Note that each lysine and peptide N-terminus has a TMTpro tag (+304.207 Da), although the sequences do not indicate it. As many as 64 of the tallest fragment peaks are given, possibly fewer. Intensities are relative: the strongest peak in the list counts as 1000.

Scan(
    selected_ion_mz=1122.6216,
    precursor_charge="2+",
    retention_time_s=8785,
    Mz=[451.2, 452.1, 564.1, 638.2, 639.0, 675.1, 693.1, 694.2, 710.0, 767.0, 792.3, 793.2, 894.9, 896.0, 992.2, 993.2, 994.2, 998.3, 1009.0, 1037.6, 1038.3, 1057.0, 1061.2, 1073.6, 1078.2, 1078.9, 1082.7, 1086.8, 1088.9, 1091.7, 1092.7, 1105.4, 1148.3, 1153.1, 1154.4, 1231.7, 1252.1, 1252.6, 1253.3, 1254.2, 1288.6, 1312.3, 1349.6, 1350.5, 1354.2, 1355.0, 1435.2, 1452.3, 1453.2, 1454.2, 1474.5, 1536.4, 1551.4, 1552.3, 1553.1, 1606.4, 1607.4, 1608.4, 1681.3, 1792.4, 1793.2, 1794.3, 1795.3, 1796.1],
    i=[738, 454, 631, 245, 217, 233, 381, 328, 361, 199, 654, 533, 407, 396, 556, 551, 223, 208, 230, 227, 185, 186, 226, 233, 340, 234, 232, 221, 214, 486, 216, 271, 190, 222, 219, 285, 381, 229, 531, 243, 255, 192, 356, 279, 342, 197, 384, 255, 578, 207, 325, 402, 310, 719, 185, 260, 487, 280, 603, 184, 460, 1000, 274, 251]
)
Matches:
* FGEAGEGGSGVTVVELK (prob. 99%)
PTMs: only the fixed ones
Monoisotopic mass: 2243.2295 Da
Precursor mass error: -0.4 ppm
Explained intensity: 20%
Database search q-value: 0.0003
Matched peaks: 451.2 y1 | 564.1 y2 | 638.2 b3 | 693.1 y3 | 792.3 y4 | 1073.6 y7-18 | 1091.7 y7 | 1092.7 y7 13C | 1252.6 b11 | 1349.6 y11 | 1350.5 y11 13C

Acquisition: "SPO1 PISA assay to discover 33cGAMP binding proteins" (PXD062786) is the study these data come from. Material from Bacillus phage SPO1 was analysed. Peptides were produced with trypsin as the protease. The fragmentation method was CID, and the measurements were made on Orbitrap Eclipse. MS2 resolution: low (0.5 m/z tolerance).